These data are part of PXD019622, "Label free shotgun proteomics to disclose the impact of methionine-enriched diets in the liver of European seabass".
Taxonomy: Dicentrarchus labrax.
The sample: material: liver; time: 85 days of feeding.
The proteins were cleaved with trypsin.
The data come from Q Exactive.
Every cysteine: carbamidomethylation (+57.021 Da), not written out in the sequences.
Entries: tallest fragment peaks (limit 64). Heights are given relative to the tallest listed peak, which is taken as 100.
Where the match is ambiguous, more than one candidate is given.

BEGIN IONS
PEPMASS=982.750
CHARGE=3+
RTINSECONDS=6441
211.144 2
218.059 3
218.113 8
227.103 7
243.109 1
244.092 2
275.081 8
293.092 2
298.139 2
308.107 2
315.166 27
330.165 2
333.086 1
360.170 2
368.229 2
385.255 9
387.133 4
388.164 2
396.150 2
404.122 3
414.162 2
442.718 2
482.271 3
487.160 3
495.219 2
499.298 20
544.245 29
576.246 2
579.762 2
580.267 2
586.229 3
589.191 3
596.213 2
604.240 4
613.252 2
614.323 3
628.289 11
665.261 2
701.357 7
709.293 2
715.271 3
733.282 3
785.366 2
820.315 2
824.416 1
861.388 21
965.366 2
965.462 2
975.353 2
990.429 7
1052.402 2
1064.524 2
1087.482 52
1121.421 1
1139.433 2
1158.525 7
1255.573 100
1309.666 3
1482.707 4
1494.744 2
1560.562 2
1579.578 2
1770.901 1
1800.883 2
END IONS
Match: ADGCTVESYSSFCGGLPAPECSDNPLR, confident
Modified residues: only the fixed ones
Intensity explained: 82%
Bonds covered: 15 of 26
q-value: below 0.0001
Organism: Dicentrarchus labrax
Residues whose order the peaks leave open: A1-G3, T5-V6, Y9-C13, G14-L16, P25-R27
Annotated peaks: {"LP internal": 211.144, "GC internal": 218.059, "PE internal": 227.103, "b3+": 244.092, "CGG internal": 275.081, "APE internal": 298.139, "FC internal": 308.107, "TVE internal": 330.165, "DGC internal": 333.086, "y3-NH3+": 368.229, "y3+": 385.255, "PEC internal": 387.133, "CGGL internal": 388.164, "b4+": 404.122, "SDNP internal": 414.162, "y4-NH3+": 482.271, "b5-H2O+": 487.160, "y4+": 499.298, "y9++": 544.245, "a6+": 576.246, "y10++": 579.762, "y10++ 13C": 580.267, "b6-H2O+": 586.229, "PECSD internal": 589.191, "b6+": 604.240, "y5+": 614.323, "y11++": 628.289, "y6+": 701.357, "b7-H2O+": 715.271, "b7+": 733.282, "b8+": 820.315, "y7+": 861.388, "b9-H2O+": 965.366, "y8+": 990.429, "b10-H2O+": 1052.402, "y9+": 1087.482, "b11-H2O+": 1139.433, "y10+": 1158.525, "y11+": 1255.573, "y14+": 1482.707, "b15-H2O+": 1560.562}